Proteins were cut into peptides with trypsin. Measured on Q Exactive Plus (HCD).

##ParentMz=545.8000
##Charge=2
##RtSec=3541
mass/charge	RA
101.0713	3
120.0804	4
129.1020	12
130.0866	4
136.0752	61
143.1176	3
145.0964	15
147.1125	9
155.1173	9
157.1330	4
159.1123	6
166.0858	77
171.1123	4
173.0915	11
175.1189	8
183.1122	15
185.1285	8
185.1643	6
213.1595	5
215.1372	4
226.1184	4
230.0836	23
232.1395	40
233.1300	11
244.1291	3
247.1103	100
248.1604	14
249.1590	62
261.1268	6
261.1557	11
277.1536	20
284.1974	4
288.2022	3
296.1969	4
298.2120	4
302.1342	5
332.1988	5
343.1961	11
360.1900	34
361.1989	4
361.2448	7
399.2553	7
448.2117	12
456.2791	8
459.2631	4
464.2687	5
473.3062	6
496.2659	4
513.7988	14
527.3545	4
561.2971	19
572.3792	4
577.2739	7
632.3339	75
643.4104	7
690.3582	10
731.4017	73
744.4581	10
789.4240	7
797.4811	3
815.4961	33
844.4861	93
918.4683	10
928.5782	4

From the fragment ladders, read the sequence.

Converting the precursor at m/z 545.8000 (2+) to neutral mass gives 1089.585 Da.

Beginning at water plus a proton (19.018), read the y ions from the C-terminus:
y1 175.1189: +156.1011 = R
y2 232.1395: +57.0206 = G
y4 448.2117: +216.0722 = a gap that could be D + T, or E + S
y5 561.2971: +113.0854 = L/I
y6 632.3339: +71.0368 = A
y7 731.4017: +99.0678 = V
y8 844.4861: +113.0844 = L/I
How far from the last y ion to MH+? 246.11 = a gap that could be M(+15.99) + V

Take a proton (1.007) as the start and read the b series from the N-terminus:
b2 247.1103: +246.1030 = a gap that could be M(+15.99) + V
b3 360.1900: +113.0797 = L/I
b4 459.2631: +99.0731 = V

That gives [246.1030]LVAL[216.0722]GR; these steps do not settle the rest. Any L could be I.

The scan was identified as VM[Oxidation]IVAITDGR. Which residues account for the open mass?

The gap of 246.1030 is VM[Oxidation], calculated 246.104.
The gap of 216.0722 is TD, calculated 216.075.
Calculated mass 1089.585 Da; observed 1089.585 Da.

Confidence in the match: confident
Fragment assignments:
y1 +R: 175.12
y2 +G: 232.14
y4 +TD: 448.21
y5 +I: 561.30
y6 +A: 632.33
y7 +V: 731.40
y8 +I: 844.49
y9^2 +M[Oxidation]: 496.27
b2 +VM[Oxidation]: 247.11
b3 +I: 360.19
b4 +V: 459.26
b2-64: 183.11
b3-64: 296.20
a3: 332.20
prec-64^2: 513.80
internal VA-28: 143.12
internal AI-28: 157.13
internal VA: 171.11
internal AI: 185.13
internal IV-28: 185.16
internal IV: 213.16
internal IT: 215.14
internal M[Oxidation]I-28: 233.13
internal M[Oxidation]I: 261.13
internal IVA: 284.20
Another precursor seems to contribute: YLATAVIVNK, 2+, precursor 546.33. Ions: y1 147.11, y2 261.16, b2 277.15, y4 473.31, y6 643.41, y7 744.46, y8 815.50, y9 928.58